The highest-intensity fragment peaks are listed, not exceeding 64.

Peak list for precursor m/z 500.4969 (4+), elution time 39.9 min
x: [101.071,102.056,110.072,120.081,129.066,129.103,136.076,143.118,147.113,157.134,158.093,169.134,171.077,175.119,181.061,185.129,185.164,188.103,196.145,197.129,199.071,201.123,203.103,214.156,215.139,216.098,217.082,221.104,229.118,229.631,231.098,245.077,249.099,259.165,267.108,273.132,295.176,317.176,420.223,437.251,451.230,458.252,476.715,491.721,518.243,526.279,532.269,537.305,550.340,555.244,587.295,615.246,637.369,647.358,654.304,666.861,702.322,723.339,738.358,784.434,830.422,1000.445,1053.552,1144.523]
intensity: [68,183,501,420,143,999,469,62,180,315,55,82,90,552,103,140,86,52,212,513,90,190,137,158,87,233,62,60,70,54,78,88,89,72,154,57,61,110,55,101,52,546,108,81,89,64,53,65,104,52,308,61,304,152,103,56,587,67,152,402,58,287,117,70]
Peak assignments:
702.32	y_5
175.12	y_1
458.25	y_3
110.07	imm. H
136.08	imm. Y
587.30	y_4
102.06	imm. E
214.16	a_2
654.30	y_10(2+)
1144.52	y_9
101.07	a_1
537.31	b_5-H2O
295.18	b_3-H2O
830.42	y_6
158.09	y_1-NH3
229.63	y_3(2+)
451.23	y_7(2+)
Leading candidate: QLAIEHYENAKDEPWR, probability 0.99
Calculated monoisotopic mass: 1997.9595 Da
Precursor mass error: -0.5 ppm
Explained intensity: 35%
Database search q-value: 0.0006
Observed mass: 1997.958 Da

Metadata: Recorded for this sample: organism: Treponema pedis; material: cell pellet. Proteolytic enzyme: trypsin. What were the spectra measured on? Q Exactive.